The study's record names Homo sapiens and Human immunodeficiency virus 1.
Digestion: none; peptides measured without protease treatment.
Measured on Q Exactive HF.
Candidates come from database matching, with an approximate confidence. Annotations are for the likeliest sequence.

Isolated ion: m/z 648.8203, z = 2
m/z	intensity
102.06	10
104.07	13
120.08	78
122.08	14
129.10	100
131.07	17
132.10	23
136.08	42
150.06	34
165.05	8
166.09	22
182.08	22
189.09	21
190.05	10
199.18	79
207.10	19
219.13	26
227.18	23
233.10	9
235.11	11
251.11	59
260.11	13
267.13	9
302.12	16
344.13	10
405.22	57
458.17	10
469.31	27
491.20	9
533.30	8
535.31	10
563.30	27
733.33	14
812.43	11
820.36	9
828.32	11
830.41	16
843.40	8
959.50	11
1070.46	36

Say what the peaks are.
150.06 is y1 +M; 251.11 is y2 +T; 828.32 is y7; 1070.46 is y9 +KN; 227.18 is b2 +II; 469.31 is b4 +KN; 812.43 is b7 +PMD; 959.50 is b8 +F; 233.10 is y2-H2O; 199.18 is a2; 344.13 is internal PMD; 458.17 is internal NPMD; 491.20 is internal PMDF; 120.08 is imm(F)

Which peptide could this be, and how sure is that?
IIKNPMDFSTM (prob. 0.99)

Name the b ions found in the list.
b2, b4, b7 and b8.

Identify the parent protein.
Bromodomain adjacent to zinc finger domain protein 2A (BAZ2A, Q9UIF9, Homo sapiens), residues 1833 to 1843.